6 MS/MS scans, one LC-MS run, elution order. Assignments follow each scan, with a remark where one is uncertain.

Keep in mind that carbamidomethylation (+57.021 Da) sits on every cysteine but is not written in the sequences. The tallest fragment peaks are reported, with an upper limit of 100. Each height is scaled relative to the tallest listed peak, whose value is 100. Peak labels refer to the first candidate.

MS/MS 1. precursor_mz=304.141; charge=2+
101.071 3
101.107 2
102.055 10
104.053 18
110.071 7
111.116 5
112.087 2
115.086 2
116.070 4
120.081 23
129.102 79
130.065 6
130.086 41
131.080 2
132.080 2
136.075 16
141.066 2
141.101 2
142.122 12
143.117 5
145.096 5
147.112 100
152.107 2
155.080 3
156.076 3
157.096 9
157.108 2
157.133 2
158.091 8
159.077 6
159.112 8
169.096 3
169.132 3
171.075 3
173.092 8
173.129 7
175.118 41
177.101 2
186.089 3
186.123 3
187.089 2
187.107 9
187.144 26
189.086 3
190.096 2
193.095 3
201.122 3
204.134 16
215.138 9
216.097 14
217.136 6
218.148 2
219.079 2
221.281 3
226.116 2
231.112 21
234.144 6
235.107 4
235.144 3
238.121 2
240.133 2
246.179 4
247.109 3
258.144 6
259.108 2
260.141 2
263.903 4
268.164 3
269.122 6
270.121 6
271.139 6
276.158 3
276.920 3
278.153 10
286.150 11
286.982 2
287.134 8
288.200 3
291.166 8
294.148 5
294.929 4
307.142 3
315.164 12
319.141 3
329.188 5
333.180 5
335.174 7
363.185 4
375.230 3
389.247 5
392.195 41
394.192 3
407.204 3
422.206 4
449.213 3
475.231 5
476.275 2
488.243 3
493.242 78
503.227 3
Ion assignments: no assignments
Best hit: not identified

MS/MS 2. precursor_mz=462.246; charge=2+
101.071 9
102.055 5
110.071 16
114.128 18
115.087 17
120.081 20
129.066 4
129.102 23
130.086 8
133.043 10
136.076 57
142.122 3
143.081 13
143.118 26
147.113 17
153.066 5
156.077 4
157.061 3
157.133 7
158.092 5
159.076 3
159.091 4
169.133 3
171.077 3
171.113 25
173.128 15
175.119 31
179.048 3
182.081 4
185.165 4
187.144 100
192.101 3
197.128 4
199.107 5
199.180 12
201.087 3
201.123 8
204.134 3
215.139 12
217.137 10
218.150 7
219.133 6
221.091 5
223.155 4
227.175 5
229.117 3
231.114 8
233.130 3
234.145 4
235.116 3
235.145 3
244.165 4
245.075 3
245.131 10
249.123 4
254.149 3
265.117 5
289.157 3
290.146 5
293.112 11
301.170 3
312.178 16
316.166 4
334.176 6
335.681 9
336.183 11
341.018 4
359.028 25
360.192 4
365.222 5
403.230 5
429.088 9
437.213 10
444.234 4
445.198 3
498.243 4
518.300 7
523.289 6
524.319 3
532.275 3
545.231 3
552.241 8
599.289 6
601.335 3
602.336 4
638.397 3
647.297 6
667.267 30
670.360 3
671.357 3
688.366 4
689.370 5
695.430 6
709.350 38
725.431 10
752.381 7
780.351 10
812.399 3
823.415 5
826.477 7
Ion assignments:
147.11 → y1
218.15 → y2
365.22 → y3
523.29 → y5
709.35 → y7
215.14 → b2
129.10 → y1-H2O
130.09 → y1-NH3
201.12 → y2-NH3
197.13 → b2-H2O
254.15 → b3-H2O
187.14 → a2
244.17 → a3
102.06 → imm(E)
120.08 → imm(F)
Best hit: TIGEGTFAK
Probability correct: 0.70
Other possibilities: TLGEGTFAK (confidence 0.05)

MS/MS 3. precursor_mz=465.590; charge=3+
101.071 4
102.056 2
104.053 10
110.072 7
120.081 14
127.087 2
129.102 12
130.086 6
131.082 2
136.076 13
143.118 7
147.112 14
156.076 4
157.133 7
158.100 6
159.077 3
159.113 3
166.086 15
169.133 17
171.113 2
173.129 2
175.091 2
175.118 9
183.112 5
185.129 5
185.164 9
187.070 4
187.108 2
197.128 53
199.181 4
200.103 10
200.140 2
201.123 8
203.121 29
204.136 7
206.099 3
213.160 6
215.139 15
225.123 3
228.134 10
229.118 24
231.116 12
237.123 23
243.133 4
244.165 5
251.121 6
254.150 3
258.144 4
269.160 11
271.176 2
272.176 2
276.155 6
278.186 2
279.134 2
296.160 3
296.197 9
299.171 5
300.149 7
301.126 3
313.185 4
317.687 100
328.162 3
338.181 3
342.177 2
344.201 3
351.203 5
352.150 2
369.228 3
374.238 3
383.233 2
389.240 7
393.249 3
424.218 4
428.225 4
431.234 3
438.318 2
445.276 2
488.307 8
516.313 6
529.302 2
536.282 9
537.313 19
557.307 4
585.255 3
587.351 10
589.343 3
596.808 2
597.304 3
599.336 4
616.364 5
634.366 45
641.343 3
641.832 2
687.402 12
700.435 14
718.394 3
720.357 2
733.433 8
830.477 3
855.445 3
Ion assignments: no assignments
Best hit: no confident match
Part of the spectrum fits: VPVPPAPPR (2+), giving y1 175.12, b2 197.13, b3 296.20, y3 369.23, b4 393.25, y5 537.31, y6 634.37, y7 733.43

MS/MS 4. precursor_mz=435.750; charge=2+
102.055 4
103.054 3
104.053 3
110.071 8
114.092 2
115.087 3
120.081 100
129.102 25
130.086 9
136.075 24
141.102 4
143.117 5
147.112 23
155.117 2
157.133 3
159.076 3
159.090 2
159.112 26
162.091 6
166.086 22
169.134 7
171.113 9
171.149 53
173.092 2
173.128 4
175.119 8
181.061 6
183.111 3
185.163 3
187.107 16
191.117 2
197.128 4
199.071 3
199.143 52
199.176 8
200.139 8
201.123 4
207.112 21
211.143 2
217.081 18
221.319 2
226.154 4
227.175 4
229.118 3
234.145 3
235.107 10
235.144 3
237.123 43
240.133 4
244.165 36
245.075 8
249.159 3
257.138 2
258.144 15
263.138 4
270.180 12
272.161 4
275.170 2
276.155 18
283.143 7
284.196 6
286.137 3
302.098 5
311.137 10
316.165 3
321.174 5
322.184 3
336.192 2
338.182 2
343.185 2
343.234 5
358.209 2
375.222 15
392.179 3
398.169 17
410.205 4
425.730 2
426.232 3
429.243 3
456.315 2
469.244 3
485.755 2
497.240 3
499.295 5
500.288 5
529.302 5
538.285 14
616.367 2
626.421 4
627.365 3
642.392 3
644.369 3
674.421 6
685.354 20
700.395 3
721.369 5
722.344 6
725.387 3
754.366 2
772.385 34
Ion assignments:
147.11 → y1
244.17 → y2
343.23 → y3
456.32 → y4
626.42 → y6
245.08 → b2
302.10 → b3
129.10 → y1-H2O
130.09 → y1-NH3
226.15 → y2-H2O
217.08 → a2
102.06 → imm(E)
Best hit: DEGLIVPK
Probability correct: 0.80

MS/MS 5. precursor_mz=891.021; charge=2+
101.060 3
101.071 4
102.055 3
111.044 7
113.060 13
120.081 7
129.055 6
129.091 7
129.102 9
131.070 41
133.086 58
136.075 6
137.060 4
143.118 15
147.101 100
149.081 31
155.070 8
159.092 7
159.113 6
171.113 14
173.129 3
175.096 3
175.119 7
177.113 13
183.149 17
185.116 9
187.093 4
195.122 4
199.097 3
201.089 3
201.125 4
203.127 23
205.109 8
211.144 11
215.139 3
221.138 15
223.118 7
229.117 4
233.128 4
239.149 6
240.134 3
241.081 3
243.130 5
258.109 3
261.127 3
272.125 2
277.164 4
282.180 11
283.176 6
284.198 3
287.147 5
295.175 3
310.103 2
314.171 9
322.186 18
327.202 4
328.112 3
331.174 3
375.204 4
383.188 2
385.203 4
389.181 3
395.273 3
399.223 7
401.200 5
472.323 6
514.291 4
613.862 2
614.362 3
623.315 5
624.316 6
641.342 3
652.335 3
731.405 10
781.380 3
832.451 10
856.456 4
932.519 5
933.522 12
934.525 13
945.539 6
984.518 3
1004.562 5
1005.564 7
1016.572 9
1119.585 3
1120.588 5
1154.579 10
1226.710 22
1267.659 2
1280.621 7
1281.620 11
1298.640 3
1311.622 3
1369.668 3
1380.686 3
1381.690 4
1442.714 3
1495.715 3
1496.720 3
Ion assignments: no assignments
Best hit: unassigned
Part of the spectrum fits: GFEKPSPIQEESIPIALTGSDILAR (3+), giving y1 175.12, y4 472.32, y7 731.41, y8 832.45, b8 856.46, y9 945.54, b9 984.52, y10 1016.57, y12 1226.71, b13 1442.71

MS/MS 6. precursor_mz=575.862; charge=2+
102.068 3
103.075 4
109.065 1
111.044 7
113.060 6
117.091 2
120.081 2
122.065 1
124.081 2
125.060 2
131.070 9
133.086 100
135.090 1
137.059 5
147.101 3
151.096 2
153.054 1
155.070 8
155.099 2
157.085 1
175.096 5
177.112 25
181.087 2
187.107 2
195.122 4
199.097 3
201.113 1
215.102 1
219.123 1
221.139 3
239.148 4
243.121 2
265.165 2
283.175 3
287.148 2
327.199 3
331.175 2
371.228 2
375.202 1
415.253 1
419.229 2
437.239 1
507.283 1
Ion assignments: no assignments
Best hit: none found

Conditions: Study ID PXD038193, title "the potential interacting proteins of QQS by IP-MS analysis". Origin (species): Arabidopsis thaliana. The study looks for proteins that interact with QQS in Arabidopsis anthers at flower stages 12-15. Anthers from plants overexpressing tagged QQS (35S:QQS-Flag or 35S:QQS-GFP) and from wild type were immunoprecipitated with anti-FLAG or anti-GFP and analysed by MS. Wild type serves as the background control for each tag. The sample: material: anthers; time: flower stage 12-15; genotype: QQS overexpression (35S:QQS-GFP); extract: anti-GFP immunoprecipitation. Digested with trypsin. Measured on LTQ (HCD).